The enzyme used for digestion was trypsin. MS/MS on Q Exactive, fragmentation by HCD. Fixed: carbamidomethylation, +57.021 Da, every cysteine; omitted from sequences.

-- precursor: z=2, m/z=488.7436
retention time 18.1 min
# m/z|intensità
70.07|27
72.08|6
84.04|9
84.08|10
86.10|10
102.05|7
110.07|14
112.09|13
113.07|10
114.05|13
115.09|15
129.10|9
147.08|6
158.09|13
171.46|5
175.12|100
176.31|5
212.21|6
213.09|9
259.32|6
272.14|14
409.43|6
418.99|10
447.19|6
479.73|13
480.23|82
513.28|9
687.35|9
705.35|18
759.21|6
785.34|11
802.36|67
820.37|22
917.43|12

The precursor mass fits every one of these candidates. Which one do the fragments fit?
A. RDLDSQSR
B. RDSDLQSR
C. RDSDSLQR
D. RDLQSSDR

Option: D; peptide: RDLQSSDR. Count of matched b and y ions: 5 for A, 5 for B, 5 for C and 7 for D.

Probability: 0.99
Fragment annotation: 84.04 imm Q-NH3 | 86.10 imm L/I | 112.09 imm R-NH3 | 158.09 y1-NH3 | 175.12 y1 | 272.14 b2 | 479.73 prec-H2O++ | 480.23 prec-NH3++ | 513.28 b4 | 687.35 b6 | 705.35 y6 | 785.34 b7-NH3 | 802.36 b7 | 820.37 y7